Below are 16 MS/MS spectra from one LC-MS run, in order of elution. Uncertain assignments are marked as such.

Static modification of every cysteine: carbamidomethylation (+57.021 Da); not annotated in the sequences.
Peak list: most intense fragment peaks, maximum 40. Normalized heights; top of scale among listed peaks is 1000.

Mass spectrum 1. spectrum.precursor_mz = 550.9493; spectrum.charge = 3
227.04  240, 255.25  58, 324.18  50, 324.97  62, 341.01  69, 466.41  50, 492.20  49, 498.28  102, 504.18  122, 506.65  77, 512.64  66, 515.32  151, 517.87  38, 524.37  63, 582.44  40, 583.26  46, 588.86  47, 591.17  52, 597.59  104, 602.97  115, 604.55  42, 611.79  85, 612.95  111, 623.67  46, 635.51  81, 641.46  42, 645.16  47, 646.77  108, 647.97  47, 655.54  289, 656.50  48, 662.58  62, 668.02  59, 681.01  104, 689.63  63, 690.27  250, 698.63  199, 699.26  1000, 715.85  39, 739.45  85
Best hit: [Delta:H(2)C(2)]-DLSSGHLLHHTLGTH
Probability: 0.35
Neutral mass: 1649.826 Da
Matched peaks:
- a2, 227.04
- b2, 255.25
- y14³⁺, 504.18
- y10²⁺, 583.26
- y11-H2O²⁺, 602.97
- y11²⁺, 611.79
- b11²⁺, 612.95
- y12²⁺, 655.54
- y13²⁺, 699.26
- b14-H2O²⁺, 739.45

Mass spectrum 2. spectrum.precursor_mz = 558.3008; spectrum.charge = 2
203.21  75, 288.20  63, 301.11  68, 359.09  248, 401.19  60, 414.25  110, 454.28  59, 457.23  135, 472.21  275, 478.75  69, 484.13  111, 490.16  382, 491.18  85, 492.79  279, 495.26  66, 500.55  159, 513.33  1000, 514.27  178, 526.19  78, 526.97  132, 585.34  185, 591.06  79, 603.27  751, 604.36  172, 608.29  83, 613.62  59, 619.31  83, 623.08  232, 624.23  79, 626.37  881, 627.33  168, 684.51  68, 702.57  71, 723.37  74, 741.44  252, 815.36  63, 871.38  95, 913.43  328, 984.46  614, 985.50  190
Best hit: DGKLVIDGN[Deamidated]AI
Probability: 0.95
Monoisotopic mass: 1114.5870 Da; Error: +0.0 ppm; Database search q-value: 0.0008; From protein: Glyceraldehyde-3-phosphate dehydrogenase 1 (tdh1, P78958); Location: 64-74; Species: Schizosaccharomyces pombe; Neutral mass: 1114.587 Da
Matched peaks:
- y2, 203.21
- b4, 414.25
- b9²⁺, 457.23
- y5-H2O or y9²⁺, 472.21
- y5, 490.16
- y5 M+1, 491.18
- b10²⁺, 492.79
- b5-H2O, 495.26
- b5, 513.33
- b5 M+1, 514.27
- y6-H2O, 585.34
- y6, 603.27
- y6 M+1, 604.36
- b6-H2O, 608.29
- b6, 626.37
- b6 M+1, 627.33
- b7-H2O, 723.37
- b7, 741.44
- y8, 815.36
- b9, 913.43
- b10, 984.46
- b10 M+1, 985.50

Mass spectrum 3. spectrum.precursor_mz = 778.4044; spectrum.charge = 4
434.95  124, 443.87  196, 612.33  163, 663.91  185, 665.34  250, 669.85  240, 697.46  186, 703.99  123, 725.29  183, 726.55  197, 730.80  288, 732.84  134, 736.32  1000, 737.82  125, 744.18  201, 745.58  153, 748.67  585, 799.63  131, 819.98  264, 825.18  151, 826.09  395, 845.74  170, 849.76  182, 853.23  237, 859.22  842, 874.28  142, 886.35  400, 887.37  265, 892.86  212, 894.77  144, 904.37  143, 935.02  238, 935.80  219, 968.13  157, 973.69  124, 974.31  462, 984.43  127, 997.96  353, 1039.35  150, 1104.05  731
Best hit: DAELAKTPSAPAAALKKAAEAAEPATVTEDAT as its M+1 isotope
Probability: 0.99
Monoisotopic mass: 3108.5827 Da; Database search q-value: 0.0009; From protein: Eukaryotic peptide chain release factor GTP-binding subunit (sup35, O74718); Location: 188-219; Species: Schizosaccharomyces pombe; Neutral mass: 3109.588 Da (M+1 peak)
Matched peaks:
- y4, 434.95
- b13²⁺, 612.33
- y7, 736.32
- b8, 826.09
- y9, 904.37
- b10, 984.43
- b22²⁺, 1039.35
- y11 or b23²⁺, 1104.05

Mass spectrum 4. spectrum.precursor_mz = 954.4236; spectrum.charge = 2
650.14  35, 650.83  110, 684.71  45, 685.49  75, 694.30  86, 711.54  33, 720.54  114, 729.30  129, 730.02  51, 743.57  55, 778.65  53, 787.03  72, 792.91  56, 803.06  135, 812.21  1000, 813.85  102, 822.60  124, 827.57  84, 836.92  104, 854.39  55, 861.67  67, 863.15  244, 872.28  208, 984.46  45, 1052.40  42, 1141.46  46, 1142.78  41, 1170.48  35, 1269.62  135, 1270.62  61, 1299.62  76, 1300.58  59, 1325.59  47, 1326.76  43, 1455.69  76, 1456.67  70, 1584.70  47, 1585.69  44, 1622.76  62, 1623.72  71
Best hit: DAVPAEGSEREQWESAF
Probability: 0.99
Monoisotopic mass: 1906.8333 Da; Error: -0.4 ppm; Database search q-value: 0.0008; From protein: Bifunctional purine biosynthesis protein ade10 (ade10, O74928); Location: 489-505; Species: Schizosaccharomyces pombe; Neutral mass: 1906.833 Da
Matched peaks:
- y14-H2O²⁺, 803.06
- y14²⁺, 812.21
- b15-H2O²⁺, 827.57
- y15²⁺, 861.67
- b16-H2O²⁺, 863.15
- b16²⁺, 872.28
- a10, 984.46
- y8, 1052.40
- b11, 1141.46
- b12, 1269.62
- b12 M+1, 1270.62
- y11, 1325.59
- y11 M+1, 1326.76
- b13, 1455.69
- b13 M+1, 1456.67
- b14, 1584.70
- b14 M+1, 1585.69
- y14, 1622.76
- y14 M+1, 1623.72

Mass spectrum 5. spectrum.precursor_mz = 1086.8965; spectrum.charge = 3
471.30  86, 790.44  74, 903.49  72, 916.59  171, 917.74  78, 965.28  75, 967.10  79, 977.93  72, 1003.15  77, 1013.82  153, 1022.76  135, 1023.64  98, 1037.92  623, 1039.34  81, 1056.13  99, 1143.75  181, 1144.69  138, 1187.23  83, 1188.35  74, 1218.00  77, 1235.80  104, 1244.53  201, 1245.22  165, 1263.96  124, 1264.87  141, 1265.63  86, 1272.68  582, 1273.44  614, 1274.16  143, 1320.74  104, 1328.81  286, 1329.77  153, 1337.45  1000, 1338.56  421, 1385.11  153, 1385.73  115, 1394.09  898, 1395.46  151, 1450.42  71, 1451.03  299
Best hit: DEIILEGNSLENVSQSAANIKQICNVRNK as its M+2 isotope
Probability: 0.35
Alternative assignments: DEIILEGNSLENVSQSAAN[Deamidated]IKQICNVRNK as its M+1 isotope (0.20); DEIILEGN[Deamidated]SLENVSQSAANIKQICNVRNK as its M+1 isotope (0.15); DEIILEGNSLEN[Deamidated]VSQSAANIKQICNVRNK as its M+1 isotope (0.05)
Neutral mass: 3257.668 Da (M+2 peak)
Matched peaks for the leading candidate:
- b4, 471.30
- y6, 790.44
- y7, 903.49
- y17²⁺, 965.28
- y18²⁺, 1022.76
- b28³⁺, 1037.92
- y20²⁺, 1143.75
- y21²⁺, 1187.23
- y22²⁺, 1244.53
- y10, 1272.68
- y24²⁺, 1337.45
- y25²⁺, 1394.09
- y26²⁺, 1450.42

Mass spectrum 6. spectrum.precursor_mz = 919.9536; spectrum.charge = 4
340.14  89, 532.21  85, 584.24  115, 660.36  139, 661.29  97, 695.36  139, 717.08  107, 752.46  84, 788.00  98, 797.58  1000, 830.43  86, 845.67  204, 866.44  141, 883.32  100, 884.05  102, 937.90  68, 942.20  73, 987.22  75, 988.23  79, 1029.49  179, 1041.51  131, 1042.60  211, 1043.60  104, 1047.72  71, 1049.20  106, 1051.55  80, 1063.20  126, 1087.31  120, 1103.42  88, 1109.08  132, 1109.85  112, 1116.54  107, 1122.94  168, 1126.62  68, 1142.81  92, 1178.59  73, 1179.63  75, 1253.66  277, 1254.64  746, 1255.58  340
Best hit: DVHPWVKKIDTLAAEFPAHTNYLYTSYNASSH as its M+1 isotope
Probability: 0.90
Monoisotopic mass: 3674.7794 Da; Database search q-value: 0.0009; From protein: Carbamoyl phosphate synthase arginine-specific large chain, mitochondrial (arg4, O94313); Location: 591-622; Species: Schizosaccharomyces pombe; Neutral mass: 3675.785 Da (M+1 peak)
Matched peaks:
- b11²⁺ or y6-H2O, 660.36
- b12²⁺, 717.08
- b13²⁺, 752.46
- b14²⁺, 788.00
- y8, 866.44
- b23³⁺, 883.32
- y17²⁺, 987.22
- y9, 1029.49
- y18-H2O²⁺, 1042.60
- y18²⁺, 1051.55
- y19²⁺, 1087.31
- y29³⁺, 1109.08
- b29³⁺, 1116.54
- y20²⁺, 1122.94

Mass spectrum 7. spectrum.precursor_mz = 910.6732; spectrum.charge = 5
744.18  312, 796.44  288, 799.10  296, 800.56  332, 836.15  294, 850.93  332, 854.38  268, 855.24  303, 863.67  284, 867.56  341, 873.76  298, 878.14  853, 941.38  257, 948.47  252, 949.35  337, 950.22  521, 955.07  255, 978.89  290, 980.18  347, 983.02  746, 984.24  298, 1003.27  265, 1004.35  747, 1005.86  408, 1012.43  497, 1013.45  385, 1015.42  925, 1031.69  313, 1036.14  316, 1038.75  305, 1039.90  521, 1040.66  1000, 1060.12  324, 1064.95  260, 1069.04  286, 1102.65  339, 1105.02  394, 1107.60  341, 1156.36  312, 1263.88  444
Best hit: DYITKMPEHQKN[Deamidated]IYFITGESKQAVENSPFLEIFRAKKF as its M+1 isotope
Probability: 0.45
Alternative assignments: DYITKMPEHQKNIYFITGESKQAVENSPFLEIFRAKKF as its M+2 isotope (0.20); DYITKMPEHQ[Deamidated]KNIYFITGESKQAVENSPFLEIFRAKKF as its M+1 isotope (0.10); DYITKMPEHQKNIYFITGESKQ[Deamidated]AVENSPFLEIFRAKKF as its M+1 isotope (0.05)
From protein: Heat shock protein 90 homolog (swo1, P41887); Location: 454-491; Species: Schizosaccharomyces pombe; Neutral mass: 4548.330 Da (M+1 peak)
Matched peaks for the leading candidate:
- y6, 796.44
- y13²⁺, 799.10
- b13²⁺, 800.56
- y14²⁺, 863.67
- y16²⁺, 948.47
- y8, 1038.75
- y27³⁺, 1060.12
- y22²⁺, 1263.88

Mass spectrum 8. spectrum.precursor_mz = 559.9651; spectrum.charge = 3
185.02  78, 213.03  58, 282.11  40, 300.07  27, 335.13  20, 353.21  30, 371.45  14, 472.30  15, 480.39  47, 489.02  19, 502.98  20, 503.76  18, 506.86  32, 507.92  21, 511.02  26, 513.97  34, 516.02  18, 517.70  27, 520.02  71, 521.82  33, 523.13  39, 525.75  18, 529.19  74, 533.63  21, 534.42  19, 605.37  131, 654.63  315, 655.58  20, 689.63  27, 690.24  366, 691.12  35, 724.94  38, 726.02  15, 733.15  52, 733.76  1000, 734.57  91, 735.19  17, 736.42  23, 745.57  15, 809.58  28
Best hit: [Delta:H(2)C(2)]-DASAVEAFRKSLTSLG
Probability: 0.40
Neutral mass: 1676.873 Da
Matched peaks:
- a2, 185.02
- b2, 213.03
- b3, 300.07
- y12²⁺, 654.63
- y13²⁺, 690.24
- y14²⁺, 733.76

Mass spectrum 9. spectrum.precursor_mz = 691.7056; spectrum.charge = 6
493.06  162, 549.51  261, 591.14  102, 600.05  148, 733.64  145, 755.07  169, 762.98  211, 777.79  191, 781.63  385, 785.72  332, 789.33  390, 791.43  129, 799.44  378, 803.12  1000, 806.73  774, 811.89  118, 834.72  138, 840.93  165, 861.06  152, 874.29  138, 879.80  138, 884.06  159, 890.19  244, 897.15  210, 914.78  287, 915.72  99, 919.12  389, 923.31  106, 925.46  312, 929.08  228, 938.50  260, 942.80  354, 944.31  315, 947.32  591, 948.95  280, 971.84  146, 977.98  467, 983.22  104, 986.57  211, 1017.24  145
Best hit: DQINRPIFLTYFPLEIKSFYMKRVVDRPELTESV as its M+1 isotope
Probability: 0.35
Neutral mass: 4144.190 Da (M+1 peak)
Matched peaks:
- b8²⁺, 493.06
- b9²⁺, 549.51
- b10²⁺, 600.05
- b12²⁺, 755.07
- y22³⁺, 879.80

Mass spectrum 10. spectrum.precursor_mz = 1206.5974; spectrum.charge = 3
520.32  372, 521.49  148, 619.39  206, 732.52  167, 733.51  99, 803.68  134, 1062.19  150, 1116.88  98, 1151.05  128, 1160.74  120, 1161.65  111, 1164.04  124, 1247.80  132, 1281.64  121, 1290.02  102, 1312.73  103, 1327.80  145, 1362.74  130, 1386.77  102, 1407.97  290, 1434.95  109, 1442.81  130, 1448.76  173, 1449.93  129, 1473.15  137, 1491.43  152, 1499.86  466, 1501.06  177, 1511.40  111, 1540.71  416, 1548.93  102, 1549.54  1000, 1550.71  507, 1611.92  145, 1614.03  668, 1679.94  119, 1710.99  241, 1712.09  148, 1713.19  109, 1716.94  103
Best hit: DALEQLTNEKNELIVSLEQSNSNNEALVEERS as its M+2 isotope
Probability: 0.65
Alternative assignments: DALEQLTNEKNELIVSLEQSN[Deamidated]SNNEALVEERS as its M+1 isotope (0.10); DALEQLTNEKNELIVSLEQSNSN[Deamidated]NEALVEERS as its M+1 isotope (0.05)
Neutral mass: 3616.770 Da (M+2 peak)
Matched peaks for the leading candidate:
- y4, 520.32
- y4 M+1, 521.49
- y5, 619.39
- y6, 732.52
- y6 M+1, 733.51
- y10, 1160.74
- y10 M+1, 1161.65
- y11, 1247.80
- b26²⁺, 1442.81
- y13, 1448.76
- y13 M+1, 1449.93
- b28²⁺, 1548.93
- b14, 1611.92
- b15, 1710.99
- b15 M+1, 1712.09

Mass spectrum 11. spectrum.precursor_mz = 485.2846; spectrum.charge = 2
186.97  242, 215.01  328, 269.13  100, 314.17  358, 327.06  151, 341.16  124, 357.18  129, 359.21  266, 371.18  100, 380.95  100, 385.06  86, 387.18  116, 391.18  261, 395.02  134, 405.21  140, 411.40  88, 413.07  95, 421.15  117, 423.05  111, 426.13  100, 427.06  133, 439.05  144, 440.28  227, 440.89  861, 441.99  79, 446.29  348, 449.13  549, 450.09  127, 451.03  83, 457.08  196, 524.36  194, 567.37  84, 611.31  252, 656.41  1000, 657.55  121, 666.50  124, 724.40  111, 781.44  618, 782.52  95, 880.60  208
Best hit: DVVPLSLGVA
Probability: 0.99
Monoisotopic mass: 968.5542 Da; Error: +0.4 ppm; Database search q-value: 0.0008; From protein: Ribosome-associated molecular chaperone sks2 (sks2, Q10284); Location: 398-407; Species: Schizosaccharomyces pombe; Neutral mass: 968.555 Da
Matched peaks:
- b2, 215.01
- b3, 314.17
- y4-H2O, 341.16
- y4, 359.21
- y5, 446.29
- b5, 524.36
- b6, 611.31
- y7, 656.41
- y7 M+1, 657.55
- b7, 724.40
- b8, 781.44
- b8 M+1, 782.52
- b9, 880.60

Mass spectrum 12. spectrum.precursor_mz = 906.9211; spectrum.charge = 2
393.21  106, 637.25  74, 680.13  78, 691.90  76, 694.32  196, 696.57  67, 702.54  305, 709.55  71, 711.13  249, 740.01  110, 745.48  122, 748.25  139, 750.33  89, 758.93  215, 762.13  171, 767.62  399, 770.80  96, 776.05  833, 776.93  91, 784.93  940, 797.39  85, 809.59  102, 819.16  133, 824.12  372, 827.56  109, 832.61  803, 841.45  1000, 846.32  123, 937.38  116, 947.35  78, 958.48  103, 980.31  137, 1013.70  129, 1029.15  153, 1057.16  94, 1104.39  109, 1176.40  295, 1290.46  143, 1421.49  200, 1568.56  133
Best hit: DAN[Deamidated]GNSNQRAFNMFIL
Probability: 0.55
Alternative assignments: DANGN[Deamidated]SNQRAFNMFIL (0.20); DANGNSN[Deamidated]QRAFNMFIL (0.05)
Neutral mass: 1811.828 Da
Matched peaks for the leading candidate:
- y5, 637.25
- b13²⁺, 711.13
- b14²⁺, 784.93
- b15²⁺, 841.45
- b11, 1176.40
- b12, 1290.46
- b13, 1421.49
- b14, 1568.56

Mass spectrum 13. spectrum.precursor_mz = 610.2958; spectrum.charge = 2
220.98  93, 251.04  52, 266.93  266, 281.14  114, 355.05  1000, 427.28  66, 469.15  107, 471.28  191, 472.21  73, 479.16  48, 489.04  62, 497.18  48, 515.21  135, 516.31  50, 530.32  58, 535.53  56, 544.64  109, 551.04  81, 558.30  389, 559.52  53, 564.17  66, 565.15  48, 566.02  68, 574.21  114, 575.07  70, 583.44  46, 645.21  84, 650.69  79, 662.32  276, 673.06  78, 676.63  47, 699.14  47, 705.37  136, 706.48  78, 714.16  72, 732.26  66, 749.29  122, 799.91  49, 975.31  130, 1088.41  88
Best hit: DQGN[Deamidated]VFSPEIL
Probability: 0.90
Alternative assignments: DQ[Deamidated]GNVFSPEIL (0.05)
Monoisotopic mass: 1218.5768 Da; Error: +0.2 ppm; From protein: Large ribosomal subunit protein uL10 (rpp0, O74864); Location: 192-202; Species: Schizosaccharomyces pombe; Neutral mass: 1218.577 Da
Matched peaks for the leading candidate:
- y4, 471.28
- y4 M+1, 472.21
- b5-H2O, 497.18
- b5, 515.21
- b5 M+1, 516.31
- y5, 558.30
- b6-NH3, 645.21
- b6, 662.32
- y6, 705.37
- y6 M+1, 706.48
- b7-NH3, 732.26
- b7, 749.29
- b9, 975.31
- b10, 1088.41

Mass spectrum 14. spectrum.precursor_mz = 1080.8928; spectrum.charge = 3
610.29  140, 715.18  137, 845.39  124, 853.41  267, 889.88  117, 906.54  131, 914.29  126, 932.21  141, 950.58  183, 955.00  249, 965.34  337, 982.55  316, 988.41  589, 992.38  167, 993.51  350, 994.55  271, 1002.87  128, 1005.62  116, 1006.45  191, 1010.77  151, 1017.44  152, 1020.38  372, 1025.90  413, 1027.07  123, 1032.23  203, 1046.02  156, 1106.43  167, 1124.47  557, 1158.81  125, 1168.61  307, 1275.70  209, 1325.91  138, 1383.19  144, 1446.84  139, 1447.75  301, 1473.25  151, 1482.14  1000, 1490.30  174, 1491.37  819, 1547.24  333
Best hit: DDLQSKLSVVSSEYENLLLISSQTNKSLE as its M+1 isotope
Probability: 0.80
Alternative assignments: DDLQSKLSVVSSEYEN[Deamidated]LLLISSQTNKSLE (0.10)
From protein: Sporulation-specific protein 15 (spo15, Q10411); Location: 1042-1070; Species: Schizosaccharomyces pombe; Neutral mass: 3239.657 Da (M+1 peak)
Matched peaks for the leading candidate:
- y11²⁺, 610.29
- y15²⁺, 845.39
- y8, 906.54
- y9, 993.51
- y9 M+1, 994.55
- y10, 1106.43
- b20²⁺, 1124.47
- b21-H2O²⁺, 1158.81
- b24²⁺, 1325.91
- b25²⁺, 1383.19
- b26²⁺, 1446.84
- b27²⁺, 1490.30
- b28²⁺, 1547.24

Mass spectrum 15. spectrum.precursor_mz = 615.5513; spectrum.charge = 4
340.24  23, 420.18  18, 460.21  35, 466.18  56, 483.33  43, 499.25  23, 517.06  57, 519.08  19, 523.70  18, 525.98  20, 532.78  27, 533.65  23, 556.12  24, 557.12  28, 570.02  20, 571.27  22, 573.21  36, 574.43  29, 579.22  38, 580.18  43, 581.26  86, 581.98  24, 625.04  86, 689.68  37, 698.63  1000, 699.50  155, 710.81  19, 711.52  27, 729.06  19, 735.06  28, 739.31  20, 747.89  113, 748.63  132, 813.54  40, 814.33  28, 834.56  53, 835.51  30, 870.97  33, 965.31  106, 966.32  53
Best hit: [Acetyl]-DTANEFNMVFSEIPLRLFHH
Probability: 0.75
Neutral mass: 2458.176 Da
Matched peaks:
- b5-NH3, 556.12
- b5, 573.21
- y9²⁺, 581.26
- y10²⁺, 625.04
- y11²⁺, 698.63
- y12²⁺, 747.89
- y13²⁺, 813.54
- b8, 965.31
- b8 M+1, 966.32

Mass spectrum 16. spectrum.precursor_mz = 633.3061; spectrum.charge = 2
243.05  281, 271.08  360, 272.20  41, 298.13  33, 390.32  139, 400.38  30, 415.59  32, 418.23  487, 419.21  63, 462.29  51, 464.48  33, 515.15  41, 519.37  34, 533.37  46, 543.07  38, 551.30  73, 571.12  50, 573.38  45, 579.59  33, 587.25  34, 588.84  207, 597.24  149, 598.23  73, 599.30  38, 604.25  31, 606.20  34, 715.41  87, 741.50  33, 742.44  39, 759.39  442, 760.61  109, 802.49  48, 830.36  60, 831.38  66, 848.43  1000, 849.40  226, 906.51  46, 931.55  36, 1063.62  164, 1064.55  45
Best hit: [Acetyl]-DLFPEASFNLA
Probability: 0.90
Monoisotopic mass: 1264.5976 Da; Error: +0.1 ppm; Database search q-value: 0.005; Neutral mass: 1264.598 Da
Matched peaks:
- a2, 243.05
- b2, 271.08
- a3, 390.32
- b3, 418.23
- b3 M+1, 419.21
- b4, 515.15
- y5-H2O, 533.37
- y5, 551.30
- y6-H2O, 604.25
- b6, 715.41
- b7, 802.49
- y8-H2O, 830.36
- y8-NH3, 831.38
- y8, 848.43
- y8 M+1, 849.40
- b8-H2O, 931.55
- b9, 1063.62
- b9 M+1, 1064.55

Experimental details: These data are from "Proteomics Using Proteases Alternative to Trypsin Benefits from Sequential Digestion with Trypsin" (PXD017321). Sample species: Schizosaccharomyces pombe OY26. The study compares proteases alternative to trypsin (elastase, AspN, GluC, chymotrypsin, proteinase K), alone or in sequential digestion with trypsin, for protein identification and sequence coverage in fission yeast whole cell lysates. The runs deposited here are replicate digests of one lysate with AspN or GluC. Conditions of this sample: strain: oy26; material: whole cell lysate; extract: in-gel digest with AspN. Proteins were proteolysed with Asp-N. These are CID spectra acquired on LTQ Orbitrap Elite. MS2 resolution: low (0.5 m/z tolerance).